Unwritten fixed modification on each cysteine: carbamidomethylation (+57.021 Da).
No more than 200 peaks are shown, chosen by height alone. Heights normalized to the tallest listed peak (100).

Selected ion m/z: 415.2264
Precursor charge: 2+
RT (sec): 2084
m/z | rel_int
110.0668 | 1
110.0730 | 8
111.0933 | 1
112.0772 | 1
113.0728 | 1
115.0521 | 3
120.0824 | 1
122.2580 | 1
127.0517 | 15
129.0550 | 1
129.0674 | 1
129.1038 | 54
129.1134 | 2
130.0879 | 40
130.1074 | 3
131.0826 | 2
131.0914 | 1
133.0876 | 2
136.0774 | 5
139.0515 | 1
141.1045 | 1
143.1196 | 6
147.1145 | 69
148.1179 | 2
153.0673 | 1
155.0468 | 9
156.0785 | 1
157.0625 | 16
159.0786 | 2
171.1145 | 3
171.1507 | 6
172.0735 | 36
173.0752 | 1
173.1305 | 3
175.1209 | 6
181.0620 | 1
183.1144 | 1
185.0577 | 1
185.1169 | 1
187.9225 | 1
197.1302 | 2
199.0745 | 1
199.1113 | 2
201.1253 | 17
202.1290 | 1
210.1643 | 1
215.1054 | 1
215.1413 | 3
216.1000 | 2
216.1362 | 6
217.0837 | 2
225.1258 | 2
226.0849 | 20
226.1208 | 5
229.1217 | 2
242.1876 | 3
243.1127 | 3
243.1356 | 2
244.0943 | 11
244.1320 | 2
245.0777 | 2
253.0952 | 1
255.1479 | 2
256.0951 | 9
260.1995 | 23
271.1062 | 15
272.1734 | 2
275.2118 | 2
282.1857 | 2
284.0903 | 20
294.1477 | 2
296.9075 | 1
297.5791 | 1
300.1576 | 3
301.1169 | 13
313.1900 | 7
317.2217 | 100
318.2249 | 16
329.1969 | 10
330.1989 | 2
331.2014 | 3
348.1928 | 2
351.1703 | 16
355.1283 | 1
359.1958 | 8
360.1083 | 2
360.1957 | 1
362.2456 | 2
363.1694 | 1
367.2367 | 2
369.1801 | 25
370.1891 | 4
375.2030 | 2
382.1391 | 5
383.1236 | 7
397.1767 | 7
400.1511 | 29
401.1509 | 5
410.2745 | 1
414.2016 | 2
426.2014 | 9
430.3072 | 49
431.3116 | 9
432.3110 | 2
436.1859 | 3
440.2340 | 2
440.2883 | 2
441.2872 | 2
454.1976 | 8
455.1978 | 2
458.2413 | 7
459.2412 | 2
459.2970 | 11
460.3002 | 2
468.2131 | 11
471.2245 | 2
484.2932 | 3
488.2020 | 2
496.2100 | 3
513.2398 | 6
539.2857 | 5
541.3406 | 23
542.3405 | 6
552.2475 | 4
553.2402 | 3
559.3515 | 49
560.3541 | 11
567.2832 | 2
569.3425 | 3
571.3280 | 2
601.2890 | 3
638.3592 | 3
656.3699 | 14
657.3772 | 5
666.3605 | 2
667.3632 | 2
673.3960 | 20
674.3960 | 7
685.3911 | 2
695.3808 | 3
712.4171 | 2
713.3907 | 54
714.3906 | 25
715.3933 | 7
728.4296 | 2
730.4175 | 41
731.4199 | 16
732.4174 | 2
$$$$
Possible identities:
1. (ac)-GGNELGLK - 99%
Theoretical neutral mass: 828.4341 Da; Error: +5.0 ppm; Organism: Homo sapiens; Residues whose order the peaks leave open: none
Labelled peaks:
a2 129.0674
y1-H2O 129.1038
y1-NH3 130.0879
y1-H2O+i 130.1074
y1-NH3+i 131.0914
b2-H2O 139.0515
LG-CO internal 143.1196
y1 147.1145
y1+i 148.1179
b2 157.0625
LG internal 171.1145
GN internal 172.0735
GN internal+i 173.0752
EL-CO internal 215.1413
NE-CO internal 216.1000
EL-H2O internal 225.1258
NE-H2O internal 226.0849
y2-H2O 242.1876
a3 243.1127
EL internal 243.1356
NE internal 244.0943
b3-H2O 253.0952
y2 260.1995
b3 271.1062
ELG internal 300.1576
GNE internal 301.1169
y3 317.2217
y3+i 318.2249
b4-H2O 382.1391
b4-NH3 383.1236
b4 400.1511
b4+i 401.1509
GNEL internal 414.2016
y4 430.3072
y4+i 431.3116
y4+2i 432.3110
b5-NH3 496.2100
b5 513.2398
y5-H2O 541.3406
y5-H2O+i 542.3405
b6-H2O 552.2475
y5 559.3515
y5+i 560.3541
y6-NH3 656.3699
y6-NH3+i 657.3772
y6 673.3960
y6+i 674.3960
y7-NH3 713.3907
y7-NH3+i 714.3906
y7-NH3+2i 715.3933
y7 730.4175
y7+i 731.4199
y7+2i 732.4174

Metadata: The biological source of the sample is Homo sapiens. The peptides come from proteins digested with trypsin. The data were collected using HCD fragmentation.